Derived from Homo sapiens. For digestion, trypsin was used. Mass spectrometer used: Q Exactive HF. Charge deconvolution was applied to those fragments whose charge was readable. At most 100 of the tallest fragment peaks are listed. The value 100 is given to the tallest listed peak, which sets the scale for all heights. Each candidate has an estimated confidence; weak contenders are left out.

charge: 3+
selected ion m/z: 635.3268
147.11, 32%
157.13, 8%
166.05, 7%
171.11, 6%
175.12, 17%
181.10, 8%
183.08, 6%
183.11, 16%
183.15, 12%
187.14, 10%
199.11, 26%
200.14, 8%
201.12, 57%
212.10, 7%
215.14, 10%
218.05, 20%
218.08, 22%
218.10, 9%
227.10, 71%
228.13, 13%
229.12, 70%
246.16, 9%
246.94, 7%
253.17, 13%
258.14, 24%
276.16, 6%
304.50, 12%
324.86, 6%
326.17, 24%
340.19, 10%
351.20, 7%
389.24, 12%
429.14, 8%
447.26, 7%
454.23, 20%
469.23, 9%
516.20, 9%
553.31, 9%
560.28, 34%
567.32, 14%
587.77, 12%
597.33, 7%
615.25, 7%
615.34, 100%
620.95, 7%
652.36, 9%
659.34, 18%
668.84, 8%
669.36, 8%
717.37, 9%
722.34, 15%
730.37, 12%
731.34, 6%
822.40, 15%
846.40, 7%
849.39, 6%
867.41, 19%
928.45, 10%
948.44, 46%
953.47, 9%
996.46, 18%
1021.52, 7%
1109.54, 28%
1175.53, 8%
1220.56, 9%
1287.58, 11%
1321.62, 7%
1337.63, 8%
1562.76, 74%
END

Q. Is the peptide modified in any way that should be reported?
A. No modifications to list.

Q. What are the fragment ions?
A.
147.11	y1
199.11	internal PE-CO
200.14	internal VQ-CO
201.12	a2
227.10	internal PE
228.13	internal VQ
229.12	b2
258.14	y2-H2O
276.16	y2
326.17	internal DLP
340.19	internal LPE
389.24	y3
454.23	internal PEVQ
469.23	internal PELE
567.32	internal PEVQI
597.33	y5-H2O
615.34	y5
668.84	y11++
730.37	y6
867.41	y7
996.46	y8
1109.54	y9
1220.56	y10-NH3
1562.76	y13

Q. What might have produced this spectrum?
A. IDLPEVQIEHDPELEK
Confidence in the match: 0.99